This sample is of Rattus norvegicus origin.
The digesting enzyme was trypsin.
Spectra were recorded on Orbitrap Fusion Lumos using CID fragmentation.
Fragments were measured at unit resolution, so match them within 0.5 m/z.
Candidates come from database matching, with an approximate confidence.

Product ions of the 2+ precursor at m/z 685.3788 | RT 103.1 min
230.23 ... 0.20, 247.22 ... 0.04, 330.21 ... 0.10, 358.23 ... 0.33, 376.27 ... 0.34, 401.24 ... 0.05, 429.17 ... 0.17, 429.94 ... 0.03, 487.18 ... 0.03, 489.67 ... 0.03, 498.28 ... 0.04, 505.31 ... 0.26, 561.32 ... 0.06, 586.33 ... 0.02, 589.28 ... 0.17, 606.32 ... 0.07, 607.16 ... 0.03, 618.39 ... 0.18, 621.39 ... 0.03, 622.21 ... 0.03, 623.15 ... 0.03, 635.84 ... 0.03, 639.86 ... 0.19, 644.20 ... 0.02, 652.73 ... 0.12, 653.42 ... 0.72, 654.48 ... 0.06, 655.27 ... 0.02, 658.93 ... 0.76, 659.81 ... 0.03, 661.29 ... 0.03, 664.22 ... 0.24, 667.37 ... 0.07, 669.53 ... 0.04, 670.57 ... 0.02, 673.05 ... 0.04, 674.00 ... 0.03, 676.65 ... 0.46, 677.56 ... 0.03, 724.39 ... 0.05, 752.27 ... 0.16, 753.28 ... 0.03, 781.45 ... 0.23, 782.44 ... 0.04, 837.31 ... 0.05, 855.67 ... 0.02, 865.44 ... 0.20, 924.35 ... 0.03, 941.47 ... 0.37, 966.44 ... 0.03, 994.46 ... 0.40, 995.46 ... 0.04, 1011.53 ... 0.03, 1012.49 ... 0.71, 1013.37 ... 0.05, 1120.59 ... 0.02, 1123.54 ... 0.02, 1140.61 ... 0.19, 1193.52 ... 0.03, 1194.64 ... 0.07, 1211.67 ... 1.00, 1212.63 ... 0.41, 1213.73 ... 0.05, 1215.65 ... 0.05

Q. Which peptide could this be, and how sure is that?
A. (tmt)-QAC(cam)YIEK(tmt) (99%)

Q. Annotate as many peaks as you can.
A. 330.21 -> a1; 358.23 -> b1; 376.27 -> y1; 401.24 -> a2; 429.17 -> b2; 505.31 -> y2; 561.32 -> a3; 589.28 -> b3; 618.39 -> y3; 676.65 -> p-H2O^2; 724.39 -> a4; 752.27 -> b4; 753.28 -> b4 13C; 781.45 -> y4; 782.44 -> y4 13C; 865.44 -> b5; 941.47 -> y5; 966.44 -> a6; 994.46 -> b6; 1012.49 -> y6; 1013.37 -> y6 13C

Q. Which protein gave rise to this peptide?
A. Annexin A1 (Anxa1, P07150), residues 10 to 16.